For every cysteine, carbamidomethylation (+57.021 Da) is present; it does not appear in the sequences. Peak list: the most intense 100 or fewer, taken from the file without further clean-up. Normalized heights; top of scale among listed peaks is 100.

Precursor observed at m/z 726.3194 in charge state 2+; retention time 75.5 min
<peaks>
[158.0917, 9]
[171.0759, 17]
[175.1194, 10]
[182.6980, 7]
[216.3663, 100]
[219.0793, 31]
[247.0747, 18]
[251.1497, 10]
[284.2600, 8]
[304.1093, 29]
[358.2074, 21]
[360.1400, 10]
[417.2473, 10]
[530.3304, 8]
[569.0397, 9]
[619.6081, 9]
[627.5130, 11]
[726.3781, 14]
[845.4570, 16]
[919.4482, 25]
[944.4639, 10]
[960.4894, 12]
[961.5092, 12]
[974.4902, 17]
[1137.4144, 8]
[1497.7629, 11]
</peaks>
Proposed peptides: {"DMACEWELLER": 0.99}
Modifications: only the fixed ones | Formula: C61H94N16O21S2 | Precursor error: +1.5 ppm | Bond coverage: 6 of 10 | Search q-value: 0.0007 | Species: Bos taurus | Neutral mass: 1450.624 Da
Matched peaks:
175.1194 → y1
417.2473 → y3
530.3304 → y4
845.4570 → y6
974.4902 → y7
247.0747 → b2
158.0917 → y1-NH3
219.0793 → a2

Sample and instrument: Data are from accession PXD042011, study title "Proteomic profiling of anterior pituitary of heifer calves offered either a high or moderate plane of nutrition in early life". Taxonomy: Bos taurus. Sample conditions: material: anterior pituitary; time: 21 weeks of age. Enzymatic digestion was performed using trypsin. Spectra from Q Exactive HF, fragmentation method HCD.